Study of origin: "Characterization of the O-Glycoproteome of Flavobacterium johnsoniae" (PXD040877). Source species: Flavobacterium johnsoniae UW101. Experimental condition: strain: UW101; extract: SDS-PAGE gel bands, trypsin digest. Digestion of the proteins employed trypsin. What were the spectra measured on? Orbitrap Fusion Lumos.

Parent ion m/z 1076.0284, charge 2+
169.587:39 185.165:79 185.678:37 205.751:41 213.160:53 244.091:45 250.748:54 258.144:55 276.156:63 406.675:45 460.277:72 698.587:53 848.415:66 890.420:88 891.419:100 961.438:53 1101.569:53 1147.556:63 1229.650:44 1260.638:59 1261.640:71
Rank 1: VLQDSYNALEKNSNDALEK
Confidence in the match: probable
Close rivals: n/a
PTMs: none
Molecular formula: C91H147N25O35
Theoretical neutral mass: 2150.0491 Da
Precursor mass error: -3.2 ppm
Bond coverage: 7 of 18
Measured neutral mass: 2150.042 Da
Matched peaks: 276.16 = y(2); 460.28 = y(4); 890.42 = y(8); 1147.56 = y(10); 1260.64 = y(11); 848.42 = y(15)++; 213.16 = b(2); 891.42 = b(8); 1261.64 = b(11); 258.14 = y(2)-H2O; 961.44 = y(17)-NH3++; 185.17 = a(2); 244.09 = internal QD